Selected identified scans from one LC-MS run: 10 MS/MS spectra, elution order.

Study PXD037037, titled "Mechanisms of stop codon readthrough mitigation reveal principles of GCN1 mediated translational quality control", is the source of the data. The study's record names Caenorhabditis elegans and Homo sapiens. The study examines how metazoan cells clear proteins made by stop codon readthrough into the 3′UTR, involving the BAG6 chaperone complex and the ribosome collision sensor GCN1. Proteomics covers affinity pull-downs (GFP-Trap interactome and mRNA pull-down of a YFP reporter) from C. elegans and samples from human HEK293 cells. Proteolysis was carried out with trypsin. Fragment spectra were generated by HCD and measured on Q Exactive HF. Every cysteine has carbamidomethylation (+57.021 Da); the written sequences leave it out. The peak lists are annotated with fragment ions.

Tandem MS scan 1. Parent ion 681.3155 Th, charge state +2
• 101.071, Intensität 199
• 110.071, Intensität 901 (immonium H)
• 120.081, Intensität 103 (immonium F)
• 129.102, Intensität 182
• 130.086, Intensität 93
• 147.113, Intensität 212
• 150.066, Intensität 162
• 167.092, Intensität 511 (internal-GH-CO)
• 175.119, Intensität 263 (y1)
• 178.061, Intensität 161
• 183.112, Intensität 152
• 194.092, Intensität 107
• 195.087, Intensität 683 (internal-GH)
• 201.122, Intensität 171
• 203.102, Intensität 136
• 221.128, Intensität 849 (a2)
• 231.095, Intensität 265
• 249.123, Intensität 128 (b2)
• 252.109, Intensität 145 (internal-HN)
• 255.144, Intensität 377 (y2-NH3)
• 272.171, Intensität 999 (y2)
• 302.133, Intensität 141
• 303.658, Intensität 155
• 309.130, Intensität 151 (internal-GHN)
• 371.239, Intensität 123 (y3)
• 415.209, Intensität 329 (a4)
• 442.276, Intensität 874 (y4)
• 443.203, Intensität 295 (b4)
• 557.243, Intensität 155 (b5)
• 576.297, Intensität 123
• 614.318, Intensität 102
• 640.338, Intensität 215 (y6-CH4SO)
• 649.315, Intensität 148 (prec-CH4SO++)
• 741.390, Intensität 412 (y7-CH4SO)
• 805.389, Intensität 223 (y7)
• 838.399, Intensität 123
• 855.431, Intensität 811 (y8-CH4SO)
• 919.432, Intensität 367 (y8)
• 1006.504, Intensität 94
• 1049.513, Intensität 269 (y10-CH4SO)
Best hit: TFGHNTM[Oxidation]DAVPR - 0.99
Precursor mass error: -2.2 ppm
Protein match: Solute carrier family 12 member 2 (SLC12A2, P55011)
Position in protein: 212-223
Neutral mass: 1360.616 Da

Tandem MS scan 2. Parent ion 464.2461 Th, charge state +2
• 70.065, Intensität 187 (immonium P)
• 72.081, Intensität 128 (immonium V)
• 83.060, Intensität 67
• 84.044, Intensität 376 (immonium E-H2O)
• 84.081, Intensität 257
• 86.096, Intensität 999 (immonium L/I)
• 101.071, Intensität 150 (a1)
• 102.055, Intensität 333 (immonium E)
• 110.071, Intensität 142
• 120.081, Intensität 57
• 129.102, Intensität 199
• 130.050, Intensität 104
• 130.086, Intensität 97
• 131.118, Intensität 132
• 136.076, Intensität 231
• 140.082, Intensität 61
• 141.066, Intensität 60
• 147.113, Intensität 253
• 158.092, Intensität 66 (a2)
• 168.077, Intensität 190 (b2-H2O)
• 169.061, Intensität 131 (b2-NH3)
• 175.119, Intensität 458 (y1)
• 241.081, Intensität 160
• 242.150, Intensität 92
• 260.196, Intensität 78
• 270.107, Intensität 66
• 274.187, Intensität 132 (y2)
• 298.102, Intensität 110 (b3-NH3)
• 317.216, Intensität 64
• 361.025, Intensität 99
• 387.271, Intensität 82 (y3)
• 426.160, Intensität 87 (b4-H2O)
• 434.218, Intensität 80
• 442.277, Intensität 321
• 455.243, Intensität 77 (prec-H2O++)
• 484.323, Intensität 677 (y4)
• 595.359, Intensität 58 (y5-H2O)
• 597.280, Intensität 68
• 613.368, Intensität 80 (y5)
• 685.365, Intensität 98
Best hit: QGEEPLVR - 0.99
Precursor mass error: -4.8 ppm
Neutral mass: 926.478 Da

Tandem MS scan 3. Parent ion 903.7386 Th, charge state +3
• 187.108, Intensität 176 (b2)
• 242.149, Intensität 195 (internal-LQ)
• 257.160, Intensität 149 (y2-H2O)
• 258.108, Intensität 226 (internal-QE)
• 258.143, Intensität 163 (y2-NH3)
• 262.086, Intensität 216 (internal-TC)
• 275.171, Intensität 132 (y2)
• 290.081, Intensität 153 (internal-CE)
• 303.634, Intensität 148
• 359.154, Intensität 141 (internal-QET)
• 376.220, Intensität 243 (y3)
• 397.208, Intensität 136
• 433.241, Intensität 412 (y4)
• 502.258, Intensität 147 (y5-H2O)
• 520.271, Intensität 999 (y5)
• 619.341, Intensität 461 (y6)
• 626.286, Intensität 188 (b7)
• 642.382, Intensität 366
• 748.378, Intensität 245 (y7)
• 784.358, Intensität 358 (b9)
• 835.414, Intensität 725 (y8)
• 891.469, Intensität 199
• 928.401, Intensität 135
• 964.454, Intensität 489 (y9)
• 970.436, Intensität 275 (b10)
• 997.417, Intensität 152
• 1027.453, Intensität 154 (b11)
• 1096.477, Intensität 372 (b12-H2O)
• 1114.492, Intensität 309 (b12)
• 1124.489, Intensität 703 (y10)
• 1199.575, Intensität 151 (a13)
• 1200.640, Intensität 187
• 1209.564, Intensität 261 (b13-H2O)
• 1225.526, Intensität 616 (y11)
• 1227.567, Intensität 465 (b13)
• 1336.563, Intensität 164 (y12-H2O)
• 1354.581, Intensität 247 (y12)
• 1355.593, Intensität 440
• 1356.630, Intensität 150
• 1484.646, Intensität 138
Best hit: VSGGSTHGTWGSLQETCESEVSGTQK - 0.99
Precursor mass error: -1.6 ppm
Protein match: Trinucleotide repeat-containing gene 6A protein (TNRC6A, Q8NDV7)
Position in protein: 411-436
Neutral mass: 2708.194 Da

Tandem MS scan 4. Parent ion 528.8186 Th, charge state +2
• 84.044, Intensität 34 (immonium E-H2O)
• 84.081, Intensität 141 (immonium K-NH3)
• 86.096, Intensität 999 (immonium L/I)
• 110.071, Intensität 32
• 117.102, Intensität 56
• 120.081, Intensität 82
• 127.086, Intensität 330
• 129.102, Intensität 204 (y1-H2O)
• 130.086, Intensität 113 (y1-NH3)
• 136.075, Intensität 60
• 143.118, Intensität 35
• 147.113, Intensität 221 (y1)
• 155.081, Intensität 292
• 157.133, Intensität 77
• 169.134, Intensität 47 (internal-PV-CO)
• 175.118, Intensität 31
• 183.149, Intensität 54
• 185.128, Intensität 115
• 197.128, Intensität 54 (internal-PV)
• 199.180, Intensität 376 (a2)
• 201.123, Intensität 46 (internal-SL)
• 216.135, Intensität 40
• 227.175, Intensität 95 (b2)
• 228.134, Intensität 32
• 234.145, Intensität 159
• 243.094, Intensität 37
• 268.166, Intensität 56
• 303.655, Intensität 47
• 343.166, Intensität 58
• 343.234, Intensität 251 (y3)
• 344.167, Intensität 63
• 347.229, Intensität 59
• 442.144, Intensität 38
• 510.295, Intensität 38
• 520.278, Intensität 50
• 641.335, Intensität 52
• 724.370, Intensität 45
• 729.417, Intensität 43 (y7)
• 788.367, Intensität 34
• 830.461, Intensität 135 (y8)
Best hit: LLTGSLEPVK - 0.90
Precursor mass error: -0.0 ppm
Protein match: Transcription termination factor 3, mitochondrial (MTERF3, Q96E29)
Position in protein: 286-295
Neutral mass: 1055.623 Da
Likely also present: GPLM[Oxidation]MYISK (2+), giving 155.081: b2 | 234.145: y2 | 268.166: b3 | 347.229: y3 | 510.295: y4 | 641.335: y5 | 788.367: y6

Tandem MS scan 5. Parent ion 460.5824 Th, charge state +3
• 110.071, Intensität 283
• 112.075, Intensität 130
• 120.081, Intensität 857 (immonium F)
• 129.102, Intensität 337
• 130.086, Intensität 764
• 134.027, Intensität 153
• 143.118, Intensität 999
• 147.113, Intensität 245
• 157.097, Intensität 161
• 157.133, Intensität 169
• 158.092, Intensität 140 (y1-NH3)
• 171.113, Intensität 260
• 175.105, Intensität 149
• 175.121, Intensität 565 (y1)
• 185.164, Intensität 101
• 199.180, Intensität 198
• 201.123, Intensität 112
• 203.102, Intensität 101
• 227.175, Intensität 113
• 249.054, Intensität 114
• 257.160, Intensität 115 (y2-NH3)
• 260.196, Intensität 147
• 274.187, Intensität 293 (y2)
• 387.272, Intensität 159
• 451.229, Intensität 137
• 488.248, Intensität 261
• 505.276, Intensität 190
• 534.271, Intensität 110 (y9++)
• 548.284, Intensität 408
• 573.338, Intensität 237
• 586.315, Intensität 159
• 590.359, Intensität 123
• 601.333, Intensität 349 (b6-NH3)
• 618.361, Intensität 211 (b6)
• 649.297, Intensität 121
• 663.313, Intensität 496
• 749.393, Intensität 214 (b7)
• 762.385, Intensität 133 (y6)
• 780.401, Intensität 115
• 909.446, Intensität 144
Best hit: KALFGTMVEEVR - 0.90
Precursor mass error: -1.8 ppm
Protein match: Membrane metallo-endopeptidase-like 1 (MMEL1, Q495T6)
Position in protein: 424-435
Neutral mass: 1378.725 Da

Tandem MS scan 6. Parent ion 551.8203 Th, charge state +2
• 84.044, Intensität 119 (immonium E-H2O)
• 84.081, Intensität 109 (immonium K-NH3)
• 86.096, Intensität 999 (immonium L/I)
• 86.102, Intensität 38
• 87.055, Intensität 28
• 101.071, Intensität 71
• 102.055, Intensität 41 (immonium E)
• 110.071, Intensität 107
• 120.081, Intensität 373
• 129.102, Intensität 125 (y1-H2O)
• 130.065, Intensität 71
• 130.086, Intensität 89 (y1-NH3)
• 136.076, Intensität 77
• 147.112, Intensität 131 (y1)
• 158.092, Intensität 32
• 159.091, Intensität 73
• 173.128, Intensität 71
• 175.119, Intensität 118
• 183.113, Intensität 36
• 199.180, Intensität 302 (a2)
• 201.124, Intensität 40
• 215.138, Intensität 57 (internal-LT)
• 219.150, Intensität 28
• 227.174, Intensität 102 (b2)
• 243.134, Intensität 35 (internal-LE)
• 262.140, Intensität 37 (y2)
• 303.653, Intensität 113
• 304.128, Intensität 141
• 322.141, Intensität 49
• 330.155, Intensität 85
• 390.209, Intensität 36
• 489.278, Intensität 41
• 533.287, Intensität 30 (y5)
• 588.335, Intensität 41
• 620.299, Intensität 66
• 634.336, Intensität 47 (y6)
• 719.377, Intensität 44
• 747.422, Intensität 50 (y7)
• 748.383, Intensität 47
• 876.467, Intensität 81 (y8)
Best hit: LLELTGTIDK - 0.99
Precursor mass error: -1.9 ppm
Protein match: Translation factor GUF1, mitochondrial (GUF1, Q8N442)
Position in protein: 88-97
Neutral mass: 1101.626 Da

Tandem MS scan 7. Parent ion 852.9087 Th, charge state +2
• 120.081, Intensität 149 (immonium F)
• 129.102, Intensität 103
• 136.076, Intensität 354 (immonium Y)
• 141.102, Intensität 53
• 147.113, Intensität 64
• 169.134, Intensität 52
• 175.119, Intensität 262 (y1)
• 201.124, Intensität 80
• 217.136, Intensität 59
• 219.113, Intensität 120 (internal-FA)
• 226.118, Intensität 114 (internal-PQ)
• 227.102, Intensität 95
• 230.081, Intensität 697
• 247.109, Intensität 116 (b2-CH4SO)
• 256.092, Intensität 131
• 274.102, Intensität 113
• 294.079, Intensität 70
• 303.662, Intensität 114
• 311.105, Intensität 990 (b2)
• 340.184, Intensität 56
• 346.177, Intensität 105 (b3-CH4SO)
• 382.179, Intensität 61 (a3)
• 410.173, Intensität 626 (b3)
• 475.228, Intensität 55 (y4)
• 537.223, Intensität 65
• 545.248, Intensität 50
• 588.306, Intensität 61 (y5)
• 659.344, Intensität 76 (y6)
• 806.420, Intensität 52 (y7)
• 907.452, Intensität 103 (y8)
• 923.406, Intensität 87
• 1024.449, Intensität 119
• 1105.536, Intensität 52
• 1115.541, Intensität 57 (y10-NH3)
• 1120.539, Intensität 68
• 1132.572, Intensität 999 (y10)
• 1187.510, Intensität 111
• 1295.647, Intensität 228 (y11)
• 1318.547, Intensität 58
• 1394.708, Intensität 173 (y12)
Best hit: YM[Oxidation]VYPQTFALNADR - 0.99
Precursor mass error: +3.0 ppm
Protein match: Large ribosomal subunit protein mL65 (MRPS30, Q9NP92)
Position in protein: 91-104
Neutral mass: 1703.803 Da

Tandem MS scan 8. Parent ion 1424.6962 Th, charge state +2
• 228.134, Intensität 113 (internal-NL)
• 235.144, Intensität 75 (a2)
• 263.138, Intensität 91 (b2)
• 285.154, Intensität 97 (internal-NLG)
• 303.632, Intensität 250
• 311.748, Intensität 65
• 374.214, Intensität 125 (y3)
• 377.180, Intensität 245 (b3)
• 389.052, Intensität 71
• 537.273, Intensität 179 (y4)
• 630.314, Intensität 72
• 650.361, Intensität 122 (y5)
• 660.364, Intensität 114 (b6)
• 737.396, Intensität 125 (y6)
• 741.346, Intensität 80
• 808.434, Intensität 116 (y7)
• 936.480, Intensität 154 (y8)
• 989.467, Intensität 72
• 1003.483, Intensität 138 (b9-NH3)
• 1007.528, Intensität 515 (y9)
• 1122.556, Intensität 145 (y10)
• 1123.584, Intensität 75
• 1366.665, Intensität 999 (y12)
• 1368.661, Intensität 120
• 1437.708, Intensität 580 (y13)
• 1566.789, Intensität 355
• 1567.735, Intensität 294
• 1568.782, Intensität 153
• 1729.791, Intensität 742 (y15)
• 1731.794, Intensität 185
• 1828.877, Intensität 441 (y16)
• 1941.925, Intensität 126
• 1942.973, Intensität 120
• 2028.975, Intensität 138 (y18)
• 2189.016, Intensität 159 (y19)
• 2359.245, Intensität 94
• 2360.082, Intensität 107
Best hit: YVNLGLCSLVYEAPFDAQASLYQAR - 0.99
Precursor mass error: -4.3 ppm
Protein match: Mitochondrial import inner membrane translocase subunit Tim29 (TIMM29, Q9BSF4)
Position in protein: 124-148
Neutral mass: 2847.378 Da

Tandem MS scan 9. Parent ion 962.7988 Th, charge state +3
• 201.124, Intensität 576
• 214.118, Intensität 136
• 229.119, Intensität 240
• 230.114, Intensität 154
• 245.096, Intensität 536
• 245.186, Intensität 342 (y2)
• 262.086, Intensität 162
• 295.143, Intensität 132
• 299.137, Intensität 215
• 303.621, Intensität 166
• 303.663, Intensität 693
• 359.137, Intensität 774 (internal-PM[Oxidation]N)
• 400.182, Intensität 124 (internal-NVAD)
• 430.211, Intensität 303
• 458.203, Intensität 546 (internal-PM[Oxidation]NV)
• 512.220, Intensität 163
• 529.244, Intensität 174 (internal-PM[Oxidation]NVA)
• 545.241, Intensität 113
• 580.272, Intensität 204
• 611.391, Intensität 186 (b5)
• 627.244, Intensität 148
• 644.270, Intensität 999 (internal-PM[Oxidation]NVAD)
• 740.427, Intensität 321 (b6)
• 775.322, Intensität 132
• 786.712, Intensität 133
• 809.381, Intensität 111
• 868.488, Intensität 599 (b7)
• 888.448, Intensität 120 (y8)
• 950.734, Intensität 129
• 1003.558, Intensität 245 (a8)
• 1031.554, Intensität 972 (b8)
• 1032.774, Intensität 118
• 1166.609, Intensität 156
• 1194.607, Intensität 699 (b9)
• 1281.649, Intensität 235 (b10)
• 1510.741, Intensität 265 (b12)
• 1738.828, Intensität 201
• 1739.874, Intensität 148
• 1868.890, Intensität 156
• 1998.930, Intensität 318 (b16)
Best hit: ILRDIEQYYSTQIDEMPM[Oxidation]NVADLI - 0.90
Precursor mass error: -2.8 ppm
Protein match: Eukaryotic initiation factor 4A-III (EIF4A3, P38919)
Position in protein: 388-411
Neutral mass: 2885.375 Da

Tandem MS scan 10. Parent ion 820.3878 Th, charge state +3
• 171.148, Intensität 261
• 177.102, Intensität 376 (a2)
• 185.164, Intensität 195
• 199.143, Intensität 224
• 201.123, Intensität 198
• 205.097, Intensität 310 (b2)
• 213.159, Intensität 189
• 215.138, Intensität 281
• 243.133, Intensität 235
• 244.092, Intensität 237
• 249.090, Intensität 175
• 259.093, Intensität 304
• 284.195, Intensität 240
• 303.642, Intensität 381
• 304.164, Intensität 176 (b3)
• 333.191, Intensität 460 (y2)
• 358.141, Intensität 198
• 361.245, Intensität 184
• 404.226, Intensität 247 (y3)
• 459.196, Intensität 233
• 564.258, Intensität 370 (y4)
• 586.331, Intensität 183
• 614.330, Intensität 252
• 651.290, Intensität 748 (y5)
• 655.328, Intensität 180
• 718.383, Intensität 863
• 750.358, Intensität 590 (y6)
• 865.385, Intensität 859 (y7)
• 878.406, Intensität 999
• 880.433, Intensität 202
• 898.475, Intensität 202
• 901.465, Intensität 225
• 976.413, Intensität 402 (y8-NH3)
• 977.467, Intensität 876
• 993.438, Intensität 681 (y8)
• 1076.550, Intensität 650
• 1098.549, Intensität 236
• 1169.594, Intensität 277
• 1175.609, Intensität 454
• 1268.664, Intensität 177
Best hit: GFVTM[Oxidation]TLESLEEIQDVSCAWK - 0.90
Precursor mass error: +0.8 ppm
Protein match: ATP-dependent RNA helicase DDX50 (DDX50, Q9BQ39)
Position in protein: 586-606
Neutral mass: 2458.142 Da